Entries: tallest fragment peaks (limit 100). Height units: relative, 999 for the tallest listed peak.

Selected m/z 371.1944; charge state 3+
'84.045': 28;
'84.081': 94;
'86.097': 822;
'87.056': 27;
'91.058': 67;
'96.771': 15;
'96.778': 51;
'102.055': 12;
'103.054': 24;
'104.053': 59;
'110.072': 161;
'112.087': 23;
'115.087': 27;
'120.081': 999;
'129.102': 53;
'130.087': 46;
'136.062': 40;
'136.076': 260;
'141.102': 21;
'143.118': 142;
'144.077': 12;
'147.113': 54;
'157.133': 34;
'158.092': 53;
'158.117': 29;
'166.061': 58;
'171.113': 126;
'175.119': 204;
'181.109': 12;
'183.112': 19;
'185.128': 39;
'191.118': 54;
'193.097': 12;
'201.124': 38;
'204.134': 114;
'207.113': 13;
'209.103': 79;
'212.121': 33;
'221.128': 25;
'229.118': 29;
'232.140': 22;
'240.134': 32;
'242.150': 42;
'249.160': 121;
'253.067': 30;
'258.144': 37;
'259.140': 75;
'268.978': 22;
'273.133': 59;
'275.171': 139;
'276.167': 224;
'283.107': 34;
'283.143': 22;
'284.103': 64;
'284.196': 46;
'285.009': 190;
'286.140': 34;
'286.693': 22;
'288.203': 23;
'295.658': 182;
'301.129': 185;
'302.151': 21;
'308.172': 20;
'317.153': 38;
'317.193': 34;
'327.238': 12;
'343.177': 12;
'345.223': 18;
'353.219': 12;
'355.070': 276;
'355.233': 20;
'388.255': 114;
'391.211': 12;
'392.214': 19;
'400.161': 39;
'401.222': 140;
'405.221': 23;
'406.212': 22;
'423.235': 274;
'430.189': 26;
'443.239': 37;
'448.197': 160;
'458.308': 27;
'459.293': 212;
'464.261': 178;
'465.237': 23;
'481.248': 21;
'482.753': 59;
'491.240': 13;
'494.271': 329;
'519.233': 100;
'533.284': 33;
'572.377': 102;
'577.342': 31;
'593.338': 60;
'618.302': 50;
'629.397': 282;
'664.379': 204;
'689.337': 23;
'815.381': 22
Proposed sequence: FYHAVAFTR
Confidence: 99%
Intensity explained: 48%; Neutral mass: 1110.561 Da; Residues whose order the peaks leave open: none
Peak annotations: 120.081 Imm-F; 494.271 y4; 423.235 y3; 136.076 Imm-Y; 276.167 y2; 664.379 y6; 175.119 y1; 301.129 int(YH); 110.072 Imm-H; 448.197 b3; 143.118 int(AV-CO); 401.222 y7^2; 171.113 int(AV); 519.233 b4; 209.103 int(HA); 259.140 y2-NH3; 593.338 y5; 273.133 int(YH-CO); 482.753 y8^2; 158.092 y1-NH3; 618.302 b5; 242.150 int(AVA); 212.121 y3^2; 430.189 b3-H2O; 112.087 Imm-R-NH3; 689.337 b6; 405.221 y3-H2O; 283.143 a2; 406.212 y3-NH3; 308.172 int(HAV); 392.214 y7-H2O^2; 491.240 a4; 181.109 int(HA-CO)

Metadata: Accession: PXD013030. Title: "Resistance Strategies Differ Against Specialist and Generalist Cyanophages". Conditions of this sample: organism: Synechococcus; treatment: cyanophage infection. The peptides come from proteins digested with trypsin. The spectra come from Q Exactive, and fragmentation was by HCD.